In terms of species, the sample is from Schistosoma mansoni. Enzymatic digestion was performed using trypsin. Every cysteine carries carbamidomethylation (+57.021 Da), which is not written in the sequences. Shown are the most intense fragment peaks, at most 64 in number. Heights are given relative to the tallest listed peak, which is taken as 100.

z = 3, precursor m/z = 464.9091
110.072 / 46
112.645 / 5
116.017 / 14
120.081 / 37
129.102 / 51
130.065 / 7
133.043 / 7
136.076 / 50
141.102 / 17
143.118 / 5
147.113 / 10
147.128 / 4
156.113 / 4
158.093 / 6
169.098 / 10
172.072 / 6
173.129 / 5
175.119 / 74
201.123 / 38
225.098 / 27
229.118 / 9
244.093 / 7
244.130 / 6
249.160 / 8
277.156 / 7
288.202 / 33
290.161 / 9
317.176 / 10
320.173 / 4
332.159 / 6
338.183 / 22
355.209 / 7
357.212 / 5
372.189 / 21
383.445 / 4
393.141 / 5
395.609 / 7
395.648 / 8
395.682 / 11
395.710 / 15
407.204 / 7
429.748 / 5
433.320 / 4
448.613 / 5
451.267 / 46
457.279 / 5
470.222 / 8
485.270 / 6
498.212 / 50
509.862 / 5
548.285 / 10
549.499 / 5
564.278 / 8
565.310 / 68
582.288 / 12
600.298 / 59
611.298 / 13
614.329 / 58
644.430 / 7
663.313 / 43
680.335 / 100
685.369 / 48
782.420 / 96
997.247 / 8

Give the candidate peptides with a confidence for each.
HSICIPAYLYR
How sure: 0.98
Other candidates: -

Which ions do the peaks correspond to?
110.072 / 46 [immonium H]
112.645 / 5 [?]
116.017 / 14 [?]
120.081 / 37 [?]
129.102 / 51 [?]
130.065 / 7 [?]
133.043 / 7 [immonium C(cam)]
136.076 / 50 [immonium Y]
141.102 / 17 [int. PA-CO]
143.118 / 5 [?]
147.113 / 10 [?]
147.128 / 4 [?]
156.113 / 4 [?]
158.093 / 6 [y1-NH3]
169.098 / 10 [int. PA]
172.072 / 6 [?]
173.129 / 5 [int. SI-CO]
175.119 / 74 [y1]
201.123 / 38 [int. SI]
225.098 / 27 [b2]
229.118 / 9 [?]
244.093 / 7 [?]
244.130 / 6 [?]
249.160 / 8 [int. YL-CO]
277.156 / 7 [int. YL]
288.202 / 33 [?]
290.161 / 9 [?]
317.176 / 10 [?]
320.173 / 4 [b3-H2O]
332.159 / 6 [int. PAY]
338.183 / 22 [b3]
355.209 / 7 [?]
357.212 / 5 [?]
372.189 / 21 [?]
383.445 / 4 [?]
393.141 / 5 [?]
395.609 / 7 [?]
395.648 / 8 [?]
395.682 / 11 [?]
395.710 / 15 [?]
407.204 / 7 [?]
429.748 / 5 [?]
433.320 / 4 [?]
448.613 / 5 [?]
451.267 / 46 [y3]
457.279 / 5 [?]
470.222 / 8 [a4]
485.270 / 6 [?]
498.212 / 50 [b4]
509.862 / 5 [?]
548.285 / 10 [?]
549.499 / 5 [?]
564.278 / 8 [?]
565.310 / 68 [?]
582.288 / 12 [?]
600.298 / 59 [?]
611.298 / 13 [b5]
614.329 / 58 [y4]
644.430 / 7 [?]
663.313 / 43 [?]
680.335 / 100 [?]
685.369 / 48 [y5]
782.420 / 96 [y6]
997.247 / 8 [?]

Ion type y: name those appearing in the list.
y1, y3, y4, y5 and y6.

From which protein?
Agenet-like domain-containing protein (A0A3Q0KGB7), residues 226 to 236.

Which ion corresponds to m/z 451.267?
The peak at m/z 451.267 is assigned to y3, which represents the last 3 residues (LYR), charge 1+.

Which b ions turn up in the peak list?
b2, b3, b4 and b5.